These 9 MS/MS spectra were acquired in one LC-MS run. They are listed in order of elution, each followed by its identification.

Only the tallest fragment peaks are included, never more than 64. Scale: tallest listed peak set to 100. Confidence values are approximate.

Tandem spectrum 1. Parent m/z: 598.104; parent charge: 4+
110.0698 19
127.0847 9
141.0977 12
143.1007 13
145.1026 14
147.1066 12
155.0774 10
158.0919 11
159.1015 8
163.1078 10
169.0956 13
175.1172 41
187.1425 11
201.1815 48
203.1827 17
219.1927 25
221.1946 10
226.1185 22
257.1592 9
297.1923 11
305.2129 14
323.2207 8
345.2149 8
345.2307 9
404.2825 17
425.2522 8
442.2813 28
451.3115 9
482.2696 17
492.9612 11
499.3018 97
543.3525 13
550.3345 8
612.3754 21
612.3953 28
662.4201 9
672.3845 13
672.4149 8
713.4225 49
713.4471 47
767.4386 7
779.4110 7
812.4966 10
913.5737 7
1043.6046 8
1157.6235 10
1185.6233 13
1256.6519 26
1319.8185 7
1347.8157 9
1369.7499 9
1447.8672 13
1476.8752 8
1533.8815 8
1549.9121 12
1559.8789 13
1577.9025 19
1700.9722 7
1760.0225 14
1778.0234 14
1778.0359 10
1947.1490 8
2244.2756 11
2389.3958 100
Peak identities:
175.1172 → y1+ +R
345.2307 → y3+ +AV
442.2813 → y4+ +P
499.3018 → y5+ +G
612.3754 → y6+ +L
713.4225 → y7+ +T
812.4966 → y8+ +V
1700.9722 → y13+
404.2825 → b1+ +(+304.21)-V
345.2149 → b3++ +RE
1347.8157 → b6+ +PK(+304.21)E
1476.8752 → b7+ +E
492.9612 → b7+++
1577.9025 → b8+ +T
1778.0234 → b10+ +VT
158.0919 → y1-NH3+
257.1592 → y2-NH3+
425.2522 → y4-NH3+
482.2696 → y5-NH3+
543.3525 → b2-NH3+
1559.8789 → b8-H2O+
1760.0225 → b10-H2O+
1319.8185 → a6+
1549.9121 → a8+
2389.3958 → p+
226.1185 → internal-GPA
305.2129 → tag ion
Proposed peptides:
1. (+304.21)-VREPK(+304.21)EETVTLGPAVR (prob. 0.99)
Explained intensity: 54%
Precursor neutral mass: 2388.387 Da

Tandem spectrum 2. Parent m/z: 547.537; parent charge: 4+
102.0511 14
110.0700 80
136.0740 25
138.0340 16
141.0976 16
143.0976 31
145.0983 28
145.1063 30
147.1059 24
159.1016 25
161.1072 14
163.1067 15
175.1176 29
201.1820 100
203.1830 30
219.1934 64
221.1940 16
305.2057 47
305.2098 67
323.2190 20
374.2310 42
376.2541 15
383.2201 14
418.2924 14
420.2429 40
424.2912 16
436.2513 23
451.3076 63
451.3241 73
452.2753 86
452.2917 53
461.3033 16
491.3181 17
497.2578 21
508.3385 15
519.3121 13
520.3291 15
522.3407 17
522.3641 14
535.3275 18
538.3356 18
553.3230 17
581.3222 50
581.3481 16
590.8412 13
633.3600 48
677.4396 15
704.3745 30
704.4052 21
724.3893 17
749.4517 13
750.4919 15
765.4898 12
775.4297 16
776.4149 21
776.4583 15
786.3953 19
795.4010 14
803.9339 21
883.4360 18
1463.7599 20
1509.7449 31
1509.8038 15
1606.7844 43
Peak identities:
175.1176 → y1+ +R
383.2201 → y3+ +HA
497.2578 → y4+ +N
724.3893 → y6+ +VQ
1509.7449 → y13+
1606.7844 → y14+ +P
452.2753 → b1+ +(+304.21)-F
581.3222 → b2+ +E
1463.7599 → b10+
795.4010 → y14-NH3++
424.2912 → a1+
553.3230 → a2+
110.0700 → imm(H)
305.2098 → tag ion
Proposed peptides:
1. (+304.21)-FEPSAQLRDDVQNHAR (prob. 0.90)
Explained intensity: 28%
Precursor neutral mass: 2186.119 Da

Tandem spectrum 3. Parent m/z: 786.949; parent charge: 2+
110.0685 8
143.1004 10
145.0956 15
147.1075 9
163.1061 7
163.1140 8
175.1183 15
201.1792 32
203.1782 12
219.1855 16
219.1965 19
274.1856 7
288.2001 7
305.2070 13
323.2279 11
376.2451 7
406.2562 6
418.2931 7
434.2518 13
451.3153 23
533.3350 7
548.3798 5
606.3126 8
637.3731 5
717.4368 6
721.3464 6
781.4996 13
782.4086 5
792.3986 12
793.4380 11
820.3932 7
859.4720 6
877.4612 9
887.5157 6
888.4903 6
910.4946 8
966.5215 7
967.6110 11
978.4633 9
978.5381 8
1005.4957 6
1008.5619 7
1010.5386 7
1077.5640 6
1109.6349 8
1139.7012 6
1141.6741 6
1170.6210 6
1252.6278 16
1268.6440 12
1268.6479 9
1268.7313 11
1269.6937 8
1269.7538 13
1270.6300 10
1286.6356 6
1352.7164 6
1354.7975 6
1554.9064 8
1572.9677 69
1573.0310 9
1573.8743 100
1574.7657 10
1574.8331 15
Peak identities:
175.1183 → y1+ +R
274.1856 → y2+ +V
781.4996 → y7+
967.6110 → y9+ +SV
434.2518 → b1+ +(+304.21)-E
606.3126 → b3+ +GD
792.3986 → b5+ +SV
406.2562 → a1+
Proposed peptides:
1. (+304.21)-EGDSVPPISLVR (prob. 0.90)
Explained intensity: 11%
Precursor neutral mass: 1571.883 Da

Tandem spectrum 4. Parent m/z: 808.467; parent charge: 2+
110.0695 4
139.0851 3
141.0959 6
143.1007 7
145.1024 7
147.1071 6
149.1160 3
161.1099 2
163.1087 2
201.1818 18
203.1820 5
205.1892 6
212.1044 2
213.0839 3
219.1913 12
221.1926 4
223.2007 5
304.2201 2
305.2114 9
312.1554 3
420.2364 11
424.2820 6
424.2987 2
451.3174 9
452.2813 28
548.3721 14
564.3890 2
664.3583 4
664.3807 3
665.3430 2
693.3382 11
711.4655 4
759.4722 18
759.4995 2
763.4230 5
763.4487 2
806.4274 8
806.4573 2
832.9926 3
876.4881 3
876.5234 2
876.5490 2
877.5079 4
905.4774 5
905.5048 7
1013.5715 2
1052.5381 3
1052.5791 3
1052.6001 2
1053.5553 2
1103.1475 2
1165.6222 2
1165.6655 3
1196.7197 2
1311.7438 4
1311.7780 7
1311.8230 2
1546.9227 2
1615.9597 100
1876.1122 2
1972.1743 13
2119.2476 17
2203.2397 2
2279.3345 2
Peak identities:
451.3174 → y1+ +K(+304.21)
564.3890 → y2+ +L
711.4655 → y3+ +F
1196.7197 → y8+
420.2364 → b1+ +(+304.21)-D
693.3382 → b4+ +SGE
806.4274 → b5+ +L
905.4774 → b6+ +V
1052.5381 → b7+ +F
1165.6222 → b8+ +L
305.2114 → tag ion
Proposed peptides:
1. (+304.21)-DSGELVFLK(+304.21) (prob. 0.90)
Explained intensity: 15%
Precursor neutral mass: 1614.919 Da
Apparently also in the isolation window: (+304.21)-FPDVIHAFK(+304.21)PNPK(+304.21) [z=3] - b3+ 664.3583, b4+ 763.4230, b6+ 1013.5715, y8+ 1546.9227

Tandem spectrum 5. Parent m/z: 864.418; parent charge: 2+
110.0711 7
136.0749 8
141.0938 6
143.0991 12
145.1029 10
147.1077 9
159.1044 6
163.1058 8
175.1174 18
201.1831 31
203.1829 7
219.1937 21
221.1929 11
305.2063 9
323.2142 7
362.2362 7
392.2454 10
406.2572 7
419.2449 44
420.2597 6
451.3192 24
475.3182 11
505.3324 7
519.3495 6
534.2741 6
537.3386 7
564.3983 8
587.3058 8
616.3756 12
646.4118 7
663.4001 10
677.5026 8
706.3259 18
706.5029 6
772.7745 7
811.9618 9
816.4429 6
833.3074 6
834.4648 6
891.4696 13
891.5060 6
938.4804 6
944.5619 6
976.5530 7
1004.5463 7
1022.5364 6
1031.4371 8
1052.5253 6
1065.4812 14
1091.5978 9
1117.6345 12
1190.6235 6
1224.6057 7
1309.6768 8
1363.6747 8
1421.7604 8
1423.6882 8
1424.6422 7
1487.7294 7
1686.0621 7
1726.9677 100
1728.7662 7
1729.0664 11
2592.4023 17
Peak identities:
175.1174 → y1+ +R
419.2449 → y3+ +PF
534.2741 → y4+ +D
706.3259 → y6+ +GD
1065.4812 → y9+ +PFD
392.2454 → b1+ +(+304.21)-S
505.3324 → b2+ +I
663.4001 → b4+ +SA
1022.5364 → b7+ +PFD
1004.5463 → b7-H2O+
Proposed peptides:
1. (+304.21)-SISAPFDGDDPFR (prob. 0.99)
Explained intensity: 19%
Precursor neutral mass: 1726.821 Da

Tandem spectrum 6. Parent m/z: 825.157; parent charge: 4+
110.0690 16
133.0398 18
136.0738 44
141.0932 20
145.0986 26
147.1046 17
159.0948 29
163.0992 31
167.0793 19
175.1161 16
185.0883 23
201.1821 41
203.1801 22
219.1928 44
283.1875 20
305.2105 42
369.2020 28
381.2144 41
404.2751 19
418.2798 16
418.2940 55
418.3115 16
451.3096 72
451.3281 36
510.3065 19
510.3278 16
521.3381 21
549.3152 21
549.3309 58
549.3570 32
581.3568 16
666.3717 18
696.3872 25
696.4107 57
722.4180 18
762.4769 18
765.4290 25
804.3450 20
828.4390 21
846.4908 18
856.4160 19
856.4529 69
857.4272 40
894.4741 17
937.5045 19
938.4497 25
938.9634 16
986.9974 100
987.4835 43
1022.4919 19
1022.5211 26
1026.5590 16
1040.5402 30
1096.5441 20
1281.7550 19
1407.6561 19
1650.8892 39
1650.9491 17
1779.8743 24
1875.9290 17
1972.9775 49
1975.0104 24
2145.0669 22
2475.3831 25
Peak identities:
451.3096 → y1+ +K(+304.21)
1875.9290 → y13+
938.4497 → y13++
1972.9775 → y14+ +P
986.9974 → y14++
1022.5211 → y15++ +A
2145.0669 → y16+ +T
418.2940 → b1+ +(+304.21)-L
549.3309 → b2+ +M
696.4107 → b3+ +F
856.4529 → b4+ +C(+57.02)
1040.5402 → b6+ +PS
549.3152 → y2-NH3+
521.3381 → a2+
828.4390 → a4+
136.0738 → imm(Y)
Proposed peptides:
1. (+304.21)-LMFC(+57.02)PSITAPPGLC(+57.02)YDIGRYDDK(+304.21) (prob. 0.90)
Explained intensity: 38%
Precursor neutral mass: 3296.599 Da

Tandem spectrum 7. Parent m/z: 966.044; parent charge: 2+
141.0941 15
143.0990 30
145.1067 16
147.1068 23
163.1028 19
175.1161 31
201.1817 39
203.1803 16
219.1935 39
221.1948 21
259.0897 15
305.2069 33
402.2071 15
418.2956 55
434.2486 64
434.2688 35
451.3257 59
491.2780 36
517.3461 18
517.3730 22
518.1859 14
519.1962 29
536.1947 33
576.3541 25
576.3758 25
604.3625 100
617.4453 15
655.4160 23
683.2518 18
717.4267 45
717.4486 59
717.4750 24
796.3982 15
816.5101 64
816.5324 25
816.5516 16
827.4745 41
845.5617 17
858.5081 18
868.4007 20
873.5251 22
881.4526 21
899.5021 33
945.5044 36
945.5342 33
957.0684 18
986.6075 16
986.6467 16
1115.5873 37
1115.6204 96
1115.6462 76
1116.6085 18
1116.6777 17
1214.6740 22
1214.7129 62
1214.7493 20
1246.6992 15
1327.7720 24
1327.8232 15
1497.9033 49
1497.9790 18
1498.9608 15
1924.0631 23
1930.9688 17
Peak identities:
175.1161 → y1+ +R
945.5044 → y11+
1115.6204 → y13+ +GI
1214.6740 → y14+ +V
1327.7720 → y15+ +L
1497.9033 → y17+ +GL
434.2486 → b1+ +(+304.21)-E
491.2780 → b2+ +G
604.3625 → b3+ +L
717.4486 → b4+ +L
816.5101 → b5+ +V
873.5251 → b6+ +G
986.6075 → b7+ +I
576.3758 → a3+
957.0684 → p-H2O++
Proposed peptides:
1. (+304.21)-EGLLVGISSGAAAAAAIR (prob. 0.90)
Explained intensity: 34%
Precursor neutral mass: 1930.073 Da

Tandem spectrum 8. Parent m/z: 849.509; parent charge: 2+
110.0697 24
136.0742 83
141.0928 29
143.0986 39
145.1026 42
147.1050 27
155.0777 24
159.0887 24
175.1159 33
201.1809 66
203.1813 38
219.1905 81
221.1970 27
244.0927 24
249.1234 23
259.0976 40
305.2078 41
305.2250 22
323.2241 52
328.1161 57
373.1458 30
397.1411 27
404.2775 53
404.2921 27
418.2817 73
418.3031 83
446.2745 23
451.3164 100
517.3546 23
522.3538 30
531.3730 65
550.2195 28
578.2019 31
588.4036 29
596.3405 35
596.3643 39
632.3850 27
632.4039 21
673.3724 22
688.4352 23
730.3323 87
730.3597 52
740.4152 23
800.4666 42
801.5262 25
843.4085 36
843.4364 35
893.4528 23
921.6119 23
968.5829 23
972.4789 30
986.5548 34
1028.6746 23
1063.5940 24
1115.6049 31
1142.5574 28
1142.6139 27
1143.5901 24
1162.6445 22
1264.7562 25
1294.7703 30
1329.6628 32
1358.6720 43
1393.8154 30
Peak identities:
451.3164 → y1+ +K(+304.21)
522.3538 → y2+ +A
1294.7703 → y9+
404.2775 → b1+ +(+304.21)-V
517.3546 → b2+ +I
632.3850 → b3+ +D
1063.5940 → b7+
Proposed peptides:
1. (+304.21)-VIDGLFNLAK(+304.21) (prob. 0.90)
Explained intensity: 12%
Precursor neutral mass: 1697.003 Da

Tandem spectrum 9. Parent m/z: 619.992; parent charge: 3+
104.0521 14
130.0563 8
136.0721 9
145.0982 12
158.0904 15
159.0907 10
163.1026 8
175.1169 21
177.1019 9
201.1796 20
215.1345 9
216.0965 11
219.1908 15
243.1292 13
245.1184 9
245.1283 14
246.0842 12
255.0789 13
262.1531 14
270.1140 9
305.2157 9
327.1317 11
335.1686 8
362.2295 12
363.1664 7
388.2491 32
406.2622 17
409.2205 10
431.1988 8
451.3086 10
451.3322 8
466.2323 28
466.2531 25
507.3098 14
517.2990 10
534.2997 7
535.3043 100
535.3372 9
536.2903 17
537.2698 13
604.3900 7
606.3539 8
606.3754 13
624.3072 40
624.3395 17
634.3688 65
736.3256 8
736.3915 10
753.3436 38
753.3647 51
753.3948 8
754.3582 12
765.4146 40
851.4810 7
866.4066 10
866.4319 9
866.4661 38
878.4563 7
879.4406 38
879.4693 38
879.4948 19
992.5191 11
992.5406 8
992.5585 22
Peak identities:
175.1169 → y1+ +R
262.1531 → y2+ +S
409.2205 → y3+ +F
466.2323 → y4+ +G
537.2698 → y5+ +A
624.3072 → y6+ +S
753.3436 → y7+ +E
866.4319 → y8+ +L
406.2622 → b1+ +(+304.21)-T
535.3043 → b2+ +E
634.3688 → b3+ +V
765.4146 → b4+ +M
879.4406 → b5+ +N
992.5406 → b6+ +L
158.0904 → y1-NH3+
245.1283 → y2-NH3+
736.3256 → y7-NH3+
517.2990 → b2-H2O+
507.3098 → a2+
606.3754 → a3+
216.0965 → internal-SAG
363.1664 → internal-SAGF
104.0521 → imm(M)
Proposed peptides:
1. (+304.21)-TEVMNLLESAGFSR (prob. 0.99)
Explained intensity: 49%
Precursor neutral mass: 1856.954 Da

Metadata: Sample organism: Arachis hypogaea. Proteins were cut into peptides with trypsin. Acquired on TripleTOF 5600.